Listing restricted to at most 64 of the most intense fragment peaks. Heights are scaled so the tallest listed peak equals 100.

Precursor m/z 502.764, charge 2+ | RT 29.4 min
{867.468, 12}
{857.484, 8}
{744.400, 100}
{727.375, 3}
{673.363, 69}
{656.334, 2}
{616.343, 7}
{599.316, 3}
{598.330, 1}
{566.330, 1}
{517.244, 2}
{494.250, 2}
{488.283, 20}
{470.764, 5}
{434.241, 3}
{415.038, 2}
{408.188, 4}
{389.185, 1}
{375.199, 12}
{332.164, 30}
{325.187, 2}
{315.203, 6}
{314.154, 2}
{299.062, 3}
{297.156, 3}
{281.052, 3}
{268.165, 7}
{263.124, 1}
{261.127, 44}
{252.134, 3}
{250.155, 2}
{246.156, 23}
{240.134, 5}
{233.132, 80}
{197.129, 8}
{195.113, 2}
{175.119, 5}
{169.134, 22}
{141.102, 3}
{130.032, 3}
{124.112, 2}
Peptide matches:
* M[Oxidation]LAGQLEAR (firm)
Modified residues: oxidation on M1; Cleavages seen: 8 of 8; Species: Homo sapiens; Stretches of unproven order: none
Labelled peaks: y1 175.119; y2 246.156; y3 375.199; y4 488.283; y5 616.343; y6 673.363; y7 744.400; y8 857.484; b2 261.127; b3 332.164; b4 389.185; b5 517.244; y5-H2O 598.330; y5-NH3 599.316; y6-NH3 656.334; y7-NH3 727.375; b2-CH4SO 197.129; b3-CH4SO 268.165; b3-H2O 314.154; b4-CH4SO 325.187; b6-CH4SO 566.330; a2 233.132; precursor-CH4SO++ 470.764; precursor-NH3++ 494.250

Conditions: Biological source: Homo sapiens. Cleavage enzyme: trypsin. The fragments were produced by HCD.